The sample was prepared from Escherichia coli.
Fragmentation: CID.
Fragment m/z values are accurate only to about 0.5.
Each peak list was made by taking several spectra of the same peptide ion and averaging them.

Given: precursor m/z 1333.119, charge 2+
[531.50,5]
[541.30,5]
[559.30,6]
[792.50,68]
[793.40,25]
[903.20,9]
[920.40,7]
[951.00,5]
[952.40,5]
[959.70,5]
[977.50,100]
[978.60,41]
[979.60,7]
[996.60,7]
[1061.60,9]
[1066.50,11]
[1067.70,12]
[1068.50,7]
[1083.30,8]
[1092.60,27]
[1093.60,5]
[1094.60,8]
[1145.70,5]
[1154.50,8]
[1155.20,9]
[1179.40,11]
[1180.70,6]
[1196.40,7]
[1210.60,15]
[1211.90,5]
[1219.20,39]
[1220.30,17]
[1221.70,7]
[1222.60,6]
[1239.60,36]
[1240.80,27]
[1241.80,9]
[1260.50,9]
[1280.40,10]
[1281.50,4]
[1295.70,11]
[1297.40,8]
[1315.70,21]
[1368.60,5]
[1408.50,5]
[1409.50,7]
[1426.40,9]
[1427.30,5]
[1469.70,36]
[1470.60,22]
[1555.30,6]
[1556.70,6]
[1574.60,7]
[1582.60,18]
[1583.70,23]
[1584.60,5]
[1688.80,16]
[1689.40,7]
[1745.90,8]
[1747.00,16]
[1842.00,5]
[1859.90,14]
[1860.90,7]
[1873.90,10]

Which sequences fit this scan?
IDEWMMNYLTEFDGKPFQSVSK
Probability correct: 0.99

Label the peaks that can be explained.
y7 (792.50), y7 isotope (793.40), b7-NH3 (903.20), y9 (977.50), y9 isotope (978.60), y18++ (1061.60), b8-NH3 (1066.50), b8 (1083.30), y10 (1092.60), y10 isotope (1093.60), y19++ (1154.50), b9-NH3 (1179.40), b9 (1196.40), y20++ (1219.20), y11-H2O (1221.70), y11 (1239.60), b10-NH3 (1280.40), b10-NH3 isotope (1281.50), b10 (1297.40), y12 (1368.60), b11-H2O (1408.50), b11-NH3 (1409.50), y13 (1469.70), y13 isotope (1470.60), b12-NH3 (1556.70), y14 (1582.60), b13 (1688.80), y15 (1745.90), y16-H2O (1842.00), y16 (1859.90), y16 isotope (1860.90), b15 (1873.90)

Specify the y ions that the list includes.
y7, y9, y10, y11, y12, y13, y14, y15, y16, y18, y19 and y20.

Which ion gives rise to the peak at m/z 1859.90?
The m/z 1859.90 peak is y16, meaning the last 16 residues (NYLTEFDGKPFQSVSK), charge 1+.